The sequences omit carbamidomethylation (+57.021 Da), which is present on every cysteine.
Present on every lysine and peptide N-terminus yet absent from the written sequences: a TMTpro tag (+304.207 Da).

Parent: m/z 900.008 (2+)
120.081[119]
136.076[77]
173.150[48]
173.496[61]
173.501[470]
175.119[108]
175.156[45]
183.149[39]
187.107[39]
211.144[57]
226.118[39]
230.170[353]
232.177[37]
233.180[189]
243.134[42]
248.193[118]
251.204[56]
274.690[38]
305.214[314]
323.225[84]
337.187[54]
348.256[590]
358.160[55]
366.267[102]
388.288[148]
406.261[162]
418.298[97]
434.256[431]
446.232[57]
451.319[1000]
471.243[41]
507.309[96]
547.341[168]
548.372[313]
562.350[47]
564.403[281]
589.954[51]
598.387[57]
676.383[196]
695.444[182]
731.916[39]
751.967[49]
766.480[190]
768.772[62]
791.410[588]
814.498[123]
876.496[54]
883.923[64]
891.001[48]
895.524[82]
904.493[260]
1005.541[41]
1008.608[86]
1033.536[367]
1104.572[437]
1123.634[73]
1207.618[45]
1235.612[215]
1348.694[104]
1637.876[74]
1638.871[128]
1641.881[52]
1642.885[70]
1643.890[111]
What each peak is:
| m/z | ion |
|---|---|
| 451.319 | y1 +K |
| 564.403 | y2 +I |
| 695.444 | y3 +M |
| 766.480 | y4 +A |
| 895.524 | y5 +E |
| 1008.608 | y6 +L |
| 1123.634 | y7 +D |
| 434.256 | b1 +E |
| 547.341 | b2 +L |
| 676.383 | b3 +E |
| 791.410 | b4 +D |
| 904.493 | b5 +L |
| 1033.536 | b6 +E |
| 1104.572 | b7 +A |
| 1235.612 | b8 +M |
| 1348.694 | b9 +I |
| 406.261 | a1 |
| 876.496 | a5 |
| 1005.541 | a6 |
| 1207.618 | a8 |
| 891.001 | precursor-H2O²⁺ |
| 243.134 | internal-LE |
| 358.160 | internal-LED |
| 471.243 | internal-LEDL |
| 305.214 | cleaved tag |
First choice: ELEDLEAMIK
Probability correct: 0.99
Also possible: nothing close
PTMs: only the fixed ones
Intensity explained: 56%
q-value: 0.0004
Species: Rattus norvegicus
Observed mass: 1798.001 Da

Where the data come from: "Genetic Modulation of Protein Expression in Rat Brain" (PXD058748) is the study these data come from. The material is from Rattus norvegicus. Experimental condition: material: whole brain. For digestion, trypsin was used. The instrument was Orbitrap Fusion, and the fragmentation method was HCD.